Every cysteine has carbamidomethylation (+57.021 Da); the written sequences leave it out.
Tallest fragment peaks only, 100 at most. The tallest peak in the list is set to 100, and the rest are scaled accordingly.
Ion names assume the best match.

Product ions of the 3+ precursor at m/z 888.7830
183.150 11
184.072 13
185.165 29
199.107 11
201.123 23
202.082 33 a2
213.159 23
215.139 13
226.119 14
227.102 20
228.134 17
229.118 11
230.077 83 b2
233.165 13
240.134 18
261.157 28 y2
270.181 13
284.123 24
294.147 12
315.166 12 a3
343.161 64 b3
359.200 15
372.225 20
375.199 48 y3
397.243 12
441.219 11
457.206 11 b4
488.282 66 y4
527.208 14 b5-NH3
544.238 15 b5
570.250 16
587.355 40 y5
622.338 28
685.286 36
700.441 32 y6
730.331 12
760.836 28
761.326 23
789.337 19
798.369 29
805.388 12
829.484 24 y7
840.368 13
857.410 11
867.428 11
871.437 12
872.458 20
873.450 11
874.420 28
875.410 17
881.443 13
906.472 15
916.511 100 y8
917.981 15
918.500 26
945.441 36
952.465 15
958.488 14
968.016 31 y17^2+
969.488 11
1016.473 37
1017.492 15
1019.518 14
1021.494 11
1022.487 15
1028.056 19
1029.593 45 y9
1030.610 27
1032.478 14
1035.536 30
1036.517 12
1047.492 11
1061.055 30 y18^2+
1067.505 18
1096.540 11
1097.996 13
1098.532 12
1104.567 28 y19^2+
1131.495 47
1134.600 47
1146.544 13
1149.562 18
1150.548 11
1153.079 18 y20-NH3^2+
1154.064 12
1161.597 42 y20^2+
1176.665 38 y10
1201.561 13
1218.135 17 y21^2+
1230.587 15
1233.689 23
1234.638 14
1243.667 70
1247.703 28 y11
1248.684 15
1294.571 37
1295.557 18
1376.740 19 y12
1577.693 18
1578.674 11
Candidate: NDLNSWTSNQKEAFLSELVLNNK, probability 99%
Intensity explained: 38%; Protein: Leukotriene A(4) hydrolase (A0A7M7G9D0); Residues: 528-550; Taxon: Nasonia vitripennis; Residues the ladder does not order: N1-D2, T7-K11, N22-K23

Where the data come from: Derived from Nasonia vitripennis. The protein sample was treated with trypsin for digestion. Instrument = Q Exactive HF.